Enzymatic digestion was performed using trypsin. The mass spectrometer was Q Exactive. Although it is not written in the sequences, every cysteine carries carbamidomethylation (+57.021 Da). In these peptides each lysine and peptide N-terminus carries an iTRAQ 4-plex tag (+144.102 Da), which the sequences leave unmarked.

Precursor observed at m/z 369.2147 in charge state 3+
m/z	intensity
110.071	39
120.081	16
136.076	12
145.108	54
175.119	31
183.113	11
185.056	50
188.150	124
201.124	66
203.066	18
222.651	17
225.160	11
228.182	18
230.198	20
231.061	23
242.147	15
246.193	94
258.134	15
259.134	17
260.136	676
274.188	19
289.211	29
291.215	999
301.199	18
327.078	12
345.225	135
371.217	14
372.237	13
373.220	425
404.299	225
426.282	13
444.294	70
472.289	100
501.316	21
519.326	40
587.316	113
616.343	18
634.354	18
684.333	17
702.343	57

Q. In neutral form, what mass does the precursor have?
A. The calculation (m/z − 1.00728) × 3 returns 1104.622 Da.

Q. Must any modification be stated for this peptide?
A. Nope.

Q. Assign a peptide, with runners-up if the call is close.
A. DLVDDLK
How sure: 0.99
Runners-up: none

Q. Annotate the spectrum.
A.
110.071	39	?
120.081	16	?
136.076	12	?
145.108	54	tag ion
175.119	31	?
183.113	11	?
185.056	50	?
188.150	124	?
201.124	66	?
203.066	18	internal DD-CO
222.651	17	?
225.160	11	?
228.182	18	?
230.198	20	?
231.061	23	internal DD
242.147	15	?
246.193	94	?
258.134	15	?
259.134	17	?
260.136	676	b1
274.188	19	y1-NH3
289.211	29	?
291.215	999	y1
301.199	18	?
327.078	12	?
345.225	135	a2
371.217	14	?
372.237	13	?
373.220	425	b2
404.299	225	y2
426.282	13	?
444.294	70	a3
472.289	100	b3
501.316	21	y3-H2O
519.326	40	y3
587.316	113	b4
616.343	18	y4-H2O
634.354	18	y4
684.333	17	b5-H2O
702.343	57	b5

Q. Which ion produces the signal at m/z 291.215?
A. m/z 291.215: y1, the last residue (K), charge 1+.